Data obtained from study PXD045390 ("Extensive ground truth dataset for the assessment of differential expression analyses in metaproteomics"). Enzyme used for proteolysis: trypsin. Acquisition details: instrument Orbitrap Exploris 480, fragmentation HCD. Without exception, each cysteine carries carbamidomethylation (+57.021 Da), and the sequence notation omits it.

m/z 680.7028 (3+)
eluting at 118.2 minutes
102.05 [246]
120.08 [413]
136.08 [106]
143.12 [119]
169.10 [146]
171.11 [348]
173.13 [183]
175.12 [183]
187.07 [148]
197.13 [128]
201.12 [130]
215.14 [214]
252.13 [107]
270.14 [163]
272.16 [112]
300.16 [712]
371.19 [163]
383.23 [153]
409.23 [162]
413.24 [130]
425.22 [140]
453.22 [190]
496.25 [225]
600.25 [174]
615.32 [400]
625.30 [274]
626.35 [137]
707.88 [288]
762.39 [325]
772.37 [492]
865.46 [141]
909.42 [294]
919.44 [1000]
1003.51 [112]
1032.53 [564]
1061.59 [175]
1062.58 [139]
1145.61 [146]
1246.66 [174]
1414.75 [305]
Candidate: LGELAAAPATLIFFESPHR (99%)
Mass error: +1.3 ppm; Share of listed intensity explained: 76%; Bond coverage: 12 of 18; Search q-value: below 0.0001; Order taken from the database: L1-G2, P8-A9, E15-S16, P17-H18
Peak identities:
y(1)	175.12
y(3)	409.23
y(5)	625.30
y(6)	772.37
y(7)	919.44
y(8)	1032.53
y(9)	1145.61
y(10)	1246.66
y(12)	1414.75
y(12)^2	707.88
b(2)	171.11
b(3)	300.16
b(4)	413.24
b(7)	626.35
y(10)-NH3^2	615.32
a(2)	143.12
a(3)	272.16
int. AP	169.10
int. GE	187.07
int. TL-H2O	197.13
int. TL	215.14
int. PAT-H2O	252.13
int. PAT	270.14
int. GELA	371.19
int. PATL	383.23
immonium E	102.05
immonium F	120.08